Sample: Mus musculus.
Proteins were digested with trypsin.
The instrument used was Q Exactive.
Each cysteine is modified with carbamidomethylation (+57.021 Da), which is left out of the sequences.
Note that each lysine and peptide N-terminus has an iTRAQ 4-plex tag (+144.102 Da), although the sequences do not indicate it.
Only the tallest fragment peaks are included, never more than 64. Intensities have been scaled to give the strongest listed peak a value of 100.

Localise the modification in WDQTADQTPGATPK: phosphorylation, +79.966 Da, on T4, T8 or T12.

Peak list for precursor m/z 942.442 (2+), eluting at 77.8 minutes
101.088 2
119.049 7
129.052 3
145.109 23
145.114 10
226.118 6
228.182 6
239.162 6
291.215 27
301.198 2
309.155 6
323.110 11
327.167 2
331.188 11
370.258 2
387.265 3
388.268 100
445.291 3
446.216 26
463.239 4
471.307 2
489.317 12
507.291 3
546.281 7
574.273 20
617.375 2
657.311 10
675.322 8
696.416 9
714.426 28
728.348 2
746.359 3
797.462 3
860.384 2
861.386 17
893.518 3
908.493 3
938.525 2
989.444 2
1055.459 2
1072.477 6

The site is T8: WDQTADQT(+79.97)PGATPK. When tested against b_4 at 675.322, b_5 at 746.359 and b_6 at 861.386, the placement at T8 holds and the placement at T4 does not. T8 fits y_3 at 489.317, y_5 at 617.375 and y_6 at 714.426; the alternative, T12, fails to.

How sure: almost certain, 99%
Annotated peaks: 145.11 intact tag | 226.12 internal PGA | 291.22 y_1 | 327.17 internal PGAT | 331.19 b_1 | 370.26 y_2-H2O | 388.27 y_2 | 446.22 b_2 | 471.31 y_3-H2O | 489.32 y_3 | 546.28 a_3 | 574.27 b_3 | 617.38 y_5 | 657.31 b_4-H2O | 675.32 b_4 | 696.42 y_6-H2O | 714.43 y_6 | 728.35 b_5-H2O | 746.36 b_5 | 797.46 y_7-H3PO4 | 861.39 b_6 | 989.44 b_7 | 1072.48 b_8-H3PO4